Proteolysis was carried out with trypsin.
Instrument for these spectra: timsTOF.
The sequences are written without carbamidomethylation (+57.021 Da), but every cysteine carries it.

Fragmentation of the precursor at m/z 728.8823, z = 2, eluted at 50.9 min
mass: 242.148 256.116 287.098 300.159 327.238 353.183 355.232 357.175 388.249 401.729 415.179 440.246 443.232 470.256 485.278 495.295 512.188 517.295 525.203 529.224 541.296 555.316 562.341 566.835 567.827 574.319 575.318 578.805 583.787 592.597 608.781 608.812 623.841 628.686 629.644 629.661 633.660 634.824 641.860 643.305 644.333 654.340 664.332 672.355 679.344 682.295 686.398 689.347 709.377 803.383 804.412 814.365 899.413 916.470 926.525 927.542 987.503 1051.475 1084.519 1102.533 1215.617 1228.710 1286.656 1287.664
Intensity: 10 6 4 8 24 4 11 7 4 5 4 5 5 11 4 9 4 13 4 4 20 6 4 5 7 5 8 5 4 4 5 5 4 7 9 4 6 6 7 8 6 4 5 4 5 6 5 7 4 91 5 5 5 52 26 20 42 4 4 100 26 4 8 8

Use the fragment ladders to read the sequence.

The precursor at m/z 728.8823 with charge 2+ has a neutral mass of 1455.750 Da.

Take water plus a proton (19.018) as the start and read the y series from the C-terminus:
y 388.249: +369.231 = an unread stretch
y 517.295: +129.046 = E
y 574.319: +57.024 = G
y 689.347: +115.028 = D
y 803.383: +114.036 = N
y 916.470: +113.087 = L/I
y 987.503: +71.033 = A
y 1102.533: +115.030 = D
y 1215.617: +113.084 = L/I
y 1286.656: +71.039 = A
Subtracting the last y ion from MH+: 170.10 = a gap, perhaps A + V, or G + L/I

The b series is read from the N-terminus and starts from a proton (1.007):
b 242.148: +241.141 = a gap, perhaps L/I + Q
b 355.232: +113.084 = L/I
b 470.256: +115.024 = D
b 541.296: +71.040 = A

Sequence with mass gaps: [gap 170.10]ALDALNDGE[gap 369.231]. Mass does not tell L from I, so L stands for either.

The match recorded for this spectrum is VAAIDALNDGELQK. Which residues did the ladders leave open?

170.10: VA, 170.106 by calculation
369.231: LQK, 369.238 by calculation
Total: 1455.757 Da calculated, 1455.750 Da from the precursor.

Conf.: confident
Fragment matches: 388.25: y3; 517.30: y4; 574.32: y5; 689.35: y6; 803.38: y7; 916.47: y8; 987.50: y9; 1102.53: y10; 1215.62: y11; 1286.66: y12; 679.34: y13++; 242.15: b3; 355.23: b4; 470.26: b5; 541.30: b6; 1084.52: y10-H2O; 634.82: y12-H2O++; 327.24: a4; 287.10: internal-NDG; 415.18: internal-DGEL; 1287.66: y12 13C